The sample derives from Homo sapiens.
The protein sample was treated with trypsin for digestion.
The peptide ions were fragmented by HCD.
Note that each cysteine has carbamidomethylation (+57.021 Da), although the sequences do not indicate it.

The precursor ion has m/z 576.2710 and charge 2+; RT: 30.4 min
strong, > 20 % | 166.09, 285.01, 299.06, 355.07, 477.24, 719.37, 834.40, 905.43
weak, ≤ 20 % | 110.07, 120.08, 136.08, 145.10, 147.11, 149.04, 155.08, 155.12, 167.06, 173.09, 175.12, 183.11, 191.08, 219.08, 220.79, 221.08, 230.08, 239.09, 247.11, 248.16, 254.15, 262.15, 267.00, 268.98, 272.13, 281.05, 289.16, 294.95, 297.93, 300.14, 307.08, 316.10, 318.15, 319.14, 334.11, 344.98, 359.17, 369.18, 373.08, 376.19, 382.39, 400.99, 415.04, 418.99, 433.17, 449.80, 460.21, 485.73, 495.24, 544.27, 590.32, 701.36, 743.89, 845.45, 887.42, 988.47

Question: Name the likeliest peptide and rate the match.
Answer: {"VM[Oxidation]ADELTNSR": "high, 99%"}

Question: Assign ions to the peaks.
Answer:
905.43	y8
719.37	y6
834.40	y7
477.24	y4
247.11	b2
590.32	y5
183.11	b2-CH4SO
175.12	y1
544.27	p-CH4SO++
988.47	y9-CH4SO
376.19	y3
262.15	y2
887.42	y8-H2O
318.15	b3
701.36	y6-H2O
254.15	b3-CH4SO
369.18	b4-CH4SO
334.11	int(M[Oxidation]AD)
460.21	y4-NH3
300.14	b3-H2O
433.17	b4
359.17	y3-NH3

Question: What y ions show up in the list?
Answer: y1, y2, y3, y4, y5, y6, y7 and y8.